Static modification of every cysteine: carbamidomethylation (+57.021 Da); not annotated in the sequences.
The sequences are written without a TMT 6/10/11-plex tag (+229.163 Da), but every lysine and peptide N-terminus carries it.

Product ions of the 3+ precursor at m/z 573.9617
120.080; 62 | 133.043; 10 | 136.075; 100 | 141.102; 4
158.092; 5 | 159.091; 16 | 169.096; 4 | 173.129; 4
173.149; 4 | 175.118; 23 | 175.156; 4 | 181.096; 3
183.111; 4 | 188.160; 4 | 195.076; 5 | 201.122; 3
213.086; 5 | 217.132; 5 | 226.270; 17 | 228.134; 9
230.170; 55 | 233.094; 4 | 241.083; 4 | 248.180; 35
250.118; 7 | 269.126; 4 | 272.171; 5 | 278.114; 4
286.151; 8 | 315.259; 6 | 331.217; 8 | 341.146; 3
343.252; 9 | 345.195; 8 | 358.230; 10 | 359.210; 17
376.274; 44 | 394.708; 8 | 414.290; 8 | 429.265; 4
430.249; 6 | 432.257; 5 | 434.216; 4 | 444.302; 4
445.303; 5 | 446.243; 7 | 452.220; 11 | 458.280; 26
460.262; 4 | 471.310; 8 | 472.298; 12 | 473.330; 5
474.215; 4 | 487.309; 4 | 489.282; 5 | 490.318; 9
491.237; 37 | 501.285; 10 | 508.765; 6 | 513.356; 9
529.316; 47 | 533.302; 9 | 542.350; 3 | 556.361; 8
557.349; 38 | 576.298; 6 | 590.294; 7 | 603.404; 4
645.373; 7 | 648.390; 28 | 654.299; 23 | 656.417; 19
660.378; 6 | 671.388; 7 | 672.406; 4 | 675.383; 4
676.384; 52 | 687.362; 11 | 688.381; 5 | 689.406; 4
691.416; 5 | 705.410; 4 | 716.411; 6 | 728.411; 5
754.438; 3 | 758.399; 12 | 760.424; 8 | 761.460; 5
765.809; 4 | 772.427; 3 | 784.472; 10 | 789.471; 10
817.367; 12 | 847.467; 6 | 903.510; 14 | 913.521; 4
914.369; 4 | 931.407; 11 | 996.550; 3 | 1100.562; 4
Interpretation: EIGFINYYGMQR - 99%
PTMs: only the fixed ones
Chemical formula: C76[13C]4H119N18[15N]O21S
Error: -1.2 ppm
Matched intensity: 47%
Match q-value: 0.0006
Protein: Pseudouridylate synthase 7 homolog (PUS7, Q96PZ0)
Protein positions: 368-379
Order not shown by the fragments: M10-Q11
Ion assignments: {"y1": 175.118, "y3": 434.216, "y4": 491.237, "y5": 654.299, "y6": 817.367, "y7": 931.407, "b1": 359.210, "b2": 472.298, "b3": 529.316, "b4": 676.384, "b5": 789.471, "b6": 903.510, "y1-NH3": 158.092, "y2-NH3": 286.151, "y4-NH3": 474.215, "y7-NH3": 914.369, "a1": 331.217, "a2": 444.302, "a4": 648.390, "F immonium": 120.080, "Y immonium": 136.075, "tag ion": 230.170}

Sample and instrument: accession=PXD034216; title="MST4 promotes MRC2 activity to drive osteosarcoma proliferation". Sampled organism(s): Homo sapiens. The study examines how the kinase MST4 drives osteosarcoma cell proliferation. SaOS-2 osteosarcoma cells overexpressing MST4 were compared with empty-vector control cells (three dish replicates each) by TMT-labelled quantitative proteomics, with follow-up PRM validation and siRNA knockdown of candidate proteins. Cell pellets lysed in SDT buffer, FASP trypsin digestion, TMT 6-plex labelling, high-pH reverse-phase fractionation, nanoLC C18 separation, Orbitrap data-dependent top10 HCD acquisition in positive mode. Sample conditions: strain: SaOS-2; material: osteosarcoma cells; tmt mix: MST4 overexpression and empty vector control, three replicates each. Enzyme: trypsin. Run on Orbitrap Fusion, fragmented with HCD.